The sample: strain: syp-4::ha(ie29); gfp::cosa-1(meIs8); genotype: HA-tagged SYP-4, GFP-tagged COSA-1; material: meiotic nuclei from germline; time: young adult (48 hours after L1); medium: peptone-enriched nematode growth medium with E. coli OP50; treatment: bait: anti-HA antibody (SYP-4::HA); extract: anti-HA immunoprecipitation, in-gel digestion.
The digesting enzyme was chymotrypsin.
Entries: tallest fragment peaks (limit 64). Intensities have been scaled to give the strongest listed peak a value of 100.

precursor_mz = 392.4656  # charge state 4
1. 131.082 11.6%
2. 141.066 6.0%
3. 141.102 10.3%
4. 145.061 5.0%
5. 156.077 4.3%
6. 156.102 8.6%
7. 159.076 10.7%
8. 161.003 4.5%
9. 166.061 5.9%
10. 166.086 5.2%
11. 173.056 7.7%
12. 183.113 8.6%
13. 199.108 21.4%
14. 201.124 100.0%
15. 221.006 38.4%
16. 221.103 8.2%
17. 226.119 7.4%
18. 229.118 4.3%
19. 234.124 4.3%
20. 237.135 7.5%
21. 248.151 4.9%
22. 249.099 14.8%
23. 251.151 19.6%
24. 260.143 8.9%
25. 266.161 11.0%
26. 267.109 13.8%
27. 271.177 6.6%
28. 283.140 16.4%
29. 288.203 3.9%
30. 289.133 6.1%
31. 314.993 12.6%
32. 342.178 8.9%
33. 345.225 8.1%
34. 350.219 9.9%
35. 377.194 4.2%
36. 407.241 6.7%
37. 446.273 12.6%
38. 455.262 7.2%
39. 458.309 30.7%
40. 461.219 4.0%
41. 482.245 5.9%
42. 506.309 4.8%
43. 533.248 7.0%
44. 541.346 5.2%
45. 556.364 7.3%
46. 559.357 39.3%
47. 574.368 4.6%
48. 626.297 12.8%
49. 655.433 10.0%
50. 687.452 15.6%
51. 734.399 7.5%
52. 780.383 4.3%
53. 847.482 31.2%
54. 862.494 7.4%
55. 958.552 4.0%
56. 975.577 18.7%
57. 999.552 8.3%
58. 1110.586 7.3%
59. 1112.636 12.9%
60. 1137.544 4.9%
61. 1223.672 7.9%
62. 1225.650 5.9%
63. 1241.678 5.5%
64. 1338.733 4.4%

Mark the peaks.
288.203	y2
458.309	y4
559.357	y5
687.452	y6
847.482	y7
975.577	y8
1112.636	y9
1241.678	y10
1338.733	y11
229.118	b2
271.177	y2-NH3
541.346	y5-H2O
958.552	y8-NH3
1223.672	y10-H2O
201.124	a2
780.383	int(PEHKC(+57.02)K)

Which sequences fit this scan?
DLPEHKC(+57.02)KTGIRL
How sure: very high, 99%

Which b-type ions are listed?
b2.

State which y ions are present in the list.
y2, y4, y5, y6, y7, y8, y9, y10 and y11.

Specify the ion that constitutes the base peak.
The ion observed at m/z 201.124 is a2. It represents the first 2 residues (DL), charge 1+, minus CO.